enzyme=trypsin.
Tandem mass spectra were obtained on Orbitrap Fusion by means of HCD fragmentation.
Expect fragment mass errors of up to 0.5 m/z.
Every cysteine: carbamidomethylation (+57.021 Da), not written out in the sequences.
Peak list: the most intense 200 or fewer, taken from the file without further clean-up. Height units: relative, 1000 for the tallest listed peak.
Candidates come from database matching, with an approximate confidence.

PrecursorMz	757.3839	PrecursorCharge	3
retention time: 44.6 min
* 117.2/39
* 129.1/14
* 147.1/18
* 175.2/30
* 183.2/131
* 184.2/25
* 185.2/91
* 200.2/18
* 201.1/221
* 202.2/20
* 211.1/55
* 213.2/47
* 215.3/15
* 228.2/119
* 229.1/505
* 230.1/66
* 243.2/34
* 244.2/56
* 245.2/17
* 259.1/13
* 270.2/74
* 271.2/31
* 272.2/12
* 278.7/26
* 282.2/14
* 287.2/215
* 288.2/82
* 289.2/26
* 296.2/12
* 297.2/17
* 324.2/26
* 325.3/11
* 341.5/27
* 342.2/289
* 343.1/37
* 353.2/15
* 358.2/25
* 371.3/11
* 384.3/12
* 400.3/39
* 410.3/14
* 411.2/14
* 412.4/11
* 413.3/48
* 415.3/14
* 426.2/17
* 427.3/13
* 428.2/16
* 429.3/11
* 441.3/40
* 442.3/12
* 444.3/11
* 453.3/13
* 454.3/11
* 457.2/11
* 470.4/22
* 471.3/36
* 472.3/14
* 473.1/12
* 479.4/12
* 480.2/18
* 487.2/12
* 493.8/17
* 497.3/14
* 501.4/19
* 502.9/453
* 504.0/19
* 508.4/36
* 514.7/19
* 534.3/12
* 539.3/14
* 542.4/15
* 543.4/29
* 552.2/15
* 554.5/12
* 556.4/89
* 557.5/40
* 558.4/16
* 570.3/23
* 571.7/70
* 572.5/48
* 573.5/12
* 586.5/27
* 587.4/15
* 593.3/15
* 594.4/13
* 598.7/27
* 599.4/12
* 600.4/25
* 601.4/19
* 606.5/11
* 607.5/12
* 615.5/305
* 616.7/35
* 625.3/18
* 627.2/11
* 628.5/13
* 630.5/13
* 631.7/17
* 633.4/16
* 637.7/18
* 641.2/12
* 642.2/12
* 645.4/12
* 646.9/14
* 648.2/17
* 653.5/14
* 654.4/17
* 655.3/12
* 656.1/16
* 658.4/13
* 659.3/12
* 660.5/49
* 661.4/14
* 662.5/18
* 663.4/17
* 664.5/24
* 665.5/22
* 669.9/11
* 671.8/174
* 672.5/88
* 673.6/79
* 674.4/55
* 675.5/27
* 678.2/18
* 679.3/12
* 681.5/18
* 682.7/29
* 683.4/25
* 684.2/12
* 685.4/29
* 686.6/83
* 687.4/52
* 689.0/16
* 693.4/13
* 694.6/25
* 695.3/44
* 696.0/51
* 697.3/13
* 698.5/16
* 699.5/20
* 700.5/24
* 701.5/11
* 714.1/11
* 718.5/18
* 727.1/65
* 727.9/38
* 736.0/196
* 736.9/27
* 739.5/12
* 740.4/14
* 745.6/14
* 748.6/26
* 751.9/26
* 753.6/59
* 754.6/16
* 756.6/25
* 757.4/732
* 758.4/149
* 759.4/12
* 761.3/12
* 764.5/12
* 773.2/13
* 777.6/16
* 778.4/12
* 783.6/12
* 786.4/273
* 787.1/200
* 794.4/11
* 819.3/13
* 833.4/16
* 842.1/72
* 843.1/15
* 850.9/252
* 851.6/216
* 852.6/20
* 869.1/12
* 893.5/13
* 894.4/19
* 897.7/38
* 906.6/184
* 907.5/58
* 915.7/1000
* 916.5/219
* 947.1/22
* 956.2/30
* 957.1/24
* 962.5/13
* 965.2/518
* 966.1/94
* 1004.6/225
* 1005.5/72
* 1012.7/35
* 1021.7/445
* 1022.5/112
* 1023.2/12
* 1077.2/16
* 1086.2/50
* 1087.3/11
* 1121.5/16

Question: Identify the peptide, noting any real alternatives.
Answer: VELVEETQLSGGAQGTDRPQR
Conf.: 99%
Also possible: none

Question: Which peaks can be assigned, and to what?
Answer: 915.7 -> y17++, 965.2 -> y18++, 229.1 -> b2+, 1021.7 -> y19++, 615.5 -> y12++, 342.2 -> b3+, 786.4 -> y15++, 850.9 -> y16++, 201.1 -> a2+, 736.0 -> y14++, 906.6 -> y17-H2O++, 671.8 -> y13++, 556.4 -> y4+, 211.1 -> b2-H2O+, 1086.2 -> y20++, 557.5 -> y4+ M+1, 441.3 -> b4+, 400.3 -> y3+, 175.2 -> y1+, 543.4 -> y10++, 570.3 -> b5+, 442.3 -> b4+ M+1